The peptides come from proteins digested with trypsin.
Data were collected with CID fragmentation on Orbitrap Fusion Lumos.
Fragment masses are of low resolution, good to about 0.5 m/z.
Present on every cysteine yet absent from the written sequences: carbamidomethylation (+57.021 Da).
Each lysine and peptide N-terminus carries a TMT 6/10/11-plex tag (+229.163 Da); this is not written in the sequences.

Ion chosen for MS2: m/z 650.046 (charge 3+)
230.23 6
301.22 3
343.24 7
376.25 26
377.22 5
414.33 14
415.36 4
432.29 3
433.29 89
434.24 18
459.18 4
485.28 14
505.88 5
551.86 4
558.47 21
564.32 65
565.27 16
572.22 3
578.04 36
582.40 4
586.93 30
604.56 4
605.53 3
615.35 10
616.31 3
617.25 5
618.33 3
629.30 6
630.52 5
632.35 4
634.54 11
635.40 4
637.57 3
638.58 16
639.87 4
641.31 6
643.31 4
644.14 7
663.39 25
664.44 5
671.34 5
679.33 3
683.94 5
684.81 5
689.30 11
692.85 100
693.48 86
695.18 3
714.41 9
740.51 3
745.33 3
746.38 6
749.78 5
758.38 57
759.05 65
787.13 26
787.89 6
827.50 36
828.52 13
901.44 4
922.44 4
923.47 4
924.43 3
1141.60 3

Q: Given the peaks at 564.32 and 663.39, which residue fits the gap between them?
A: Gap of 99.07 observed, consistent with residue mass 99.07 for valine (V).

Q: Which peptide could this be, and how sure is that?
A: {"NTAVVISNSGLVMGK": "very strong"}

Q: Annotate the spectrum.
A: y1 (376.25); y1 iso1 (377.22); b6++ (414.33); y2 (433.29); y2 iso1 (434.24); b9++ (558.47); y3 (564.32); y3 iso1 (565.27); b10-H2O++ (578.04); b10++ (586.93); b4 (615.35); b4 iso1 (616.31); b11-H2O++ (634.54); b11++ (643.31); y4 (663.39); y4 iso1 (664.44); b12++ (692.85); b5 (714.41); b13++ (758.38); b14++ (787.13); b6 (827.50); b6 iso1 (828.52)